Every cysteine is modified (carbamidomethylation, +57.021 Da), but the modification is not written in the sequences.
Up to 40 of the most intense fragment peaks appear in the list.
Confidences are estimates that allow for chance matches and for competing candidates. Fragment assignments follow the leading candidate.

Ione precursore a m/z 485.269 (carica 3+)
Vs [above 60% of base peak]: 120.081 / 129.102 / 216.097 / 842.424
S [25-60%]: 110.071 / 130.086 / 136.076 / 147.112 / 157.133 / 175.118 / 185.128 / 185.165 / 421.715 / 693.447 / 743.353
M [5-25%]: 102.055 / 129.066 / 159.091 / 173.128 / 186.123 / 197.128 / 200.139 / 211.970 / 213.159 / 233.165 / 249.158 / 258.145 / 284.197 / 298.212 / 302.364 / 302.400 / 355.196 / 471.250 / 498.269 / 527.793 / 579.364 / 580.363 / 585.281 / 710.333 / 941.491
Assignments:
  175.118 y1 +R
  585.281 y4 +HSW
  743.353 y6 +GT
  842.424 y7 +V
  421.715 y7^2
  941.491 y8 +V
  471.250 y8^2
  527.793 y9^2 +L
  216.097 b2 +TN
  258.145 int VGT
  284.197 int ALV
  298.212 int LAL
  110.071 imm. H
  159.091 imm. W
Suggested sequence: TNLALVVGTHSWR [99%]
PTMs: none | Molecular formula: C65H104N20O18 | Intensity explained: 38% | Backbone bonds with an ion: 7 of 12 | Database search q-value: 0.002 | Observed mass: 1452.785 Da

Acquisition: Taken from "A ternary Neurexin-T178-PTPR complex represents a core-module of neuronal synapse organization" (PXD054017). The study's record names Mus musculus and Rattus norvegicus. Sample conditions: material: brain membrane fraction; treatment: none (input membranes); method: Q Exactive HF-X, HCD top25. The digest was prepared with trypsin. MS/MS fragmentation: HCD.